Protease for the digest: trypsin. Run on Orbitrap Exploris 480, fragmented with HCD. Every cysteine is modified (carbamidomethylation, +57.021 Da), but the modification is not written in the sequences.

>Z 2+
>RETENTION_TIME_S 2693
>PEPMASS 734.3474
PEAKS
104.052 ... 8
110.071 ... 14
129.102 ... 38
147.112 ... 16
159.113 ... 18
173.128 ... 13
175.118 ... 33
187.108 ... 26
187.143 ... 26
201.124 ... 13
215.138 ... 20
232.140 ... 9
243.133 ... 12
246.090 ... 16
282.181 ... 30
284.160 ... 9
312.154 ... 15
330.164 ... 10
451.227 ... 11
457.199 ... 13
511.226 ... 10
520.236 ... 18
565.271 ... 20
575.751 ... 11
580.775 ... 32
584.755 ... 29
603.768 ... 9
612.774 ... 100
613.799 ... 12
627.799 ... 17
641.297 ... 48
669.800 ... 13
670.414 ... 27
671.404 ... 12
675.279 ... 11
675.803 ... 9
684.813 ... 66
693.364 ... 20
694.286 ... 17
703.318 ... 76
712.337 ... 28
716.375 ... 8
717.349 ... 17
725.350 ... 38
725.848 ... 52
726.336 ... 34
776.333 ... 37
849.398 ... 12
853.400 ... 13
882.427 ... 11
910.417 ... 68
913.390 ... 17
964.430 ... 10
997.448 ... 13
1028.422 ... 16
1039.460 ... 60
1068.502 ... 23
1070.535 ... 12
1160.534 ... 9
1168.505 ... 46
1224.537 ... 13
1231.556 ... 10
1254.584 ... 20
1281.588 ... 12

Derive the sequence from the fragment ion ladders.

Precursor (2+) at m/z 734.3474: neutral mass 1466.680 Da.

y series, reading in from the C-terminus, initial value water plus a proton (19.018):
y1 175.118: +156.100 = R
y3 451.227: +276.109 = possibly E + F (order not shown)
y4 565.271: +114.044 = N
y5 693.364: +128.093 = K
y6 853.400: +160.036 = C(+57.02)
y7 910.417: +57.017 = G
y8 1039.460: +129.043 = E
y9 1168.505: +129.045 = E
y10 1281.588: +113.083 = L/I
How far from the last y ion to MH+? 186.10 = possibly S + V (order not shown)

Result: <gap 186.10>LEEGCKN<gap 276.109>R, incomplete where a mass is shown. Each L may be isoleucine.

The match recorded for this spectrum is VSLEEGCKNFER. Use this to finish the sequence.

VS weighs 186.100, for the gap of 186.10.
FE weighs 276.111, for the gap of 276.109.
The peptide's calculated mass is 1466.682 Da.

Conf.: 99%
Peak assignments: [(175.118, "y1"), (451.227, "y3"), (565.271, "y4"), (693.364, "y5"), (853.400, "y6"), (910.417, "y7"), (1039.460, "y8"), (520.236, "y8 2+"), (1168.505, "y9"), (584.755, "y9 2+"), (1281.588, "y10"), (641.297, "y10 2+"), (684.813, "y11 2+"), (187.108, "b2"), (511.226, "y8-H2O 2+"), (575.751, "y9-H2O 2+"), (675.803, "y11-H2O 2+"), (282.181, "b3-H2O"), (159.113, "a2"), (173.128, "SL-CO internal"), (201.124, "SL internal"), (215.138, "LE-CO internal"), (243.133, "LE internal"), (312.154, "SLE-H2O internal"), (330.164, "SLE internal")]